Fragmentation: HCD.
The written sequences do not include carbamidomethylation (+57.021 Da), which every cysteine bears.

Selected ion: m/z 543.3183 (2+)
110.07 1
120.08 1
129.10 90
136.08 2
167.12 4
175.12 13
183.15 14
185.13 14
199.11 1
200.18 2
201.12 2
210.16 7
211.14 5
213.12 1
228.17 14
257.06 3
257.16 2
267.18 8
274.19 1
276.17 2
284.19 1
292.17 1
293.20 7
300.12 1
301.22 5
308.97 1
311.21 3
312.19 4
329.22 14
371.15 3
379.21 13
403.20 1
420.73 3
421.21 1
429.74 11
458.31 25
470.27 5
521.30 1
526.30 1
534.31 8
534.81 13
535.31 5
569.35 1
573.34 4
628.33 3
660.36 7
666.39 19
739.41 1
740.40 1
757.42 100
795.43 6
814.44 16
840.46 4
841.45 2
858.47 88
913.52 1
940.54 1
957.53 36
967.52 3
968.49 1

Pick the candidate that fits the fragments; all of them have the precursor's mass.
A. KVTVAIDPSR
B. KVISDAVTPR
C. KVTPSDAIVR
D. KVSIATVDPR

It is C, KVTPSDAIVR. The number of matched b and y ions is 8 for A, 5 for B, 13 for C and 5 for D.

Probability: 99%
Ion assignments: y1 (175.12), y2 (274.19), y4 (458.31), y5 (573.34), y6 (660.36), y7 (757.42), y7²⁺ (379.21), y8 (858.47), y8²⁺ (429.74), y9 (957.53), b2 (228.17), b3 (329.22), b6 (628.33), y7-H2O (739.41), y7-NH3 (740.40), y8-H2O (840.46), y8-H2O²⁺ (420.73), y9-H2O²⁺ (470.27), b2-H2O (210.16), b2-NH3 (211.14), b3-H2O (311.21), b3-NH3 (312.19), a2 (200.18), a3 (301.22), parent-H2O²⁺ (534.31), int. AI (185.13), int. TP (199.11), int. VT (201.12), int. AIV (284.19), int. PSD (300.12), int. PSDA (371.15)